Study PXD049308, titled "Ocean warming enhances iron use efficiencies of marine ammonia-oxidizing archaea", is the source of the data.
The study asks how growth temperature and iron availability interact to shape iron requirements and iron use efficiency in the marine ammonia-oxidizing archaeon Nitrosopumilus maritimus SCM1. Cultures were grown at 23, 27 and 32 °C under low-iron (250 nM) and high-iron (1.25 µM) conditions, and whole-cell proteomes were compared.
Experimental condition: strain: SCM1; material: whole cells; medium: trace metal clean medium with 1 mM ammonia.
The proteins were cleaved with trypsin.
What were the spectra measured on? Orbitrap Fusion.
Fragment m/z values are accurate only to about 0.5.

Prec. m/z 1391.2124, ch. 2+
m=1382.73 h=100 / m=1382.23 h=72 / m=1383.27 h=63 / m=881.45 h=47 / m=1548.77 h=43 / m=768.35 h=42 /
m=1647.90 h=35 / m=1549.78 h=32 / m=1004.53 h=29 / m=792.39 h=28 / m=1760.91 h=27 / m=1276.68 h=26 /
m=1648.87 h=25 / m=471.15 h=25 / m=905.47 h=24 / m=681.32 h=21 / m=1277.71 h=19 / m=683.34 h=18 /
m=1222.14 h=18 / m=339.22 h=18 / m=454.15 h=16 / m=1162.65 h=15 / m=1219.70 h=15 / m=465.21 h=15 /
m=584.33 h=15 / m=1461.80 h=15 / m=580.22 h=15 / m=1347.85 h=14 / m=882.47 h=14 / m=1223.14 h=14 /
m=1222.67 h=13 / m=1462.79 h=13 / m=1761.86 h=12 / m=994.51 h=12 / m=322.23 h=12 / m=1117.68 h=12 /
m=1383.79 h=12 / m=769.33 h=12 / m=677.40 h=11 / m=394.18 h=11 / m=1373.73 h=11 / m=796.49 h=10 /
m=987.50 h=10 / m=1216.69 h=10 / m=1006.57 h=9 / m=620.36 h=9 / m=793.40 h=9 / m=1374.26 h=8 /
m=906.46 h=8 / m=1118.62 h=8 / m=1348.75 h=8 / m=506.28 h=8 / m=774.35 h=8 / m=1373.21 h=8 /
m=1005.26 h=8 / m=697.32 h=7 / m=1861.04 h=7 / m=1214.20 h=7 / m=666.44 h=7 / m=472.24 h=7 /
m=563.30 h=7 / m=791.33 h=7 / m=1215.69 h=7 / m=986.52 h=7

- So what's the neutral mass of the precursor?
  Take the m/z, subtract 1.00728, multiply what remains by 2, and you get 2780.410 Da.

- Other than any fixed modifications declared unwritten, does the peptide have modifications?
  Yes, it has carbamidomethylation on C26.

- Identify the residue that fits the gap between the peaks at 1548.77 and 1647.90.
  The gap comes to 99.13. The residue that fits is valine (V), residue mass 99.07.

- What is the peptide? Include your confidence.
  QPLPSNGDLVIVSNAGGPAIISTDAC[Carbamidomethyl]SK (confidence 99%)

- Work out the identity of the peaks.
    1382.23 precursor-H2O^2
  881.45 y8
  1548.77 y16
  768.35 y7
  1647.90 y17
  1549.78 y16 13C
  1004.53 b10-NH3
  792.39 b8-NH3
  1760.91 y18
  1276.68 y13
  1648.87 y17 13C
  905.47 b9-NH3
  681.32 y6
  1277.71 y13 13C
  1222.14 y25^2
  339.22 b3
  1162.65 y11
  1219.70 y12
  465.21 y4
  1461.80 y15
  580.22 y5
  1347.85 y14
  882.47 y8 13C
  1462.79 y15 13C
  1761.86 y18 13C
  994.51 y9
  322.23 b3-NH3
  1117.68 b11-NH3
  769.33 y7 13C
  677.40 b7-NH3
  394.18 y3
  1216.69 b12-NH3
  620.36 b6-NH3
  793.40 b8-NH3 13C
  906.46 b9-NH3 13C
  1118.62 b11-NH3 13C
  1348.75 y14 13C
  506.28 b5-NH3
  666.44 a7
  563.30 y5-NH3
  791.33 b8-H2O
  1215.69 b12-H2O

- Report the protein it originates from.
  4-hydroxybutyrate--CoA ligase [ADP-forming] (Nmar_0206, A9A1Y1), residues 295 to 322.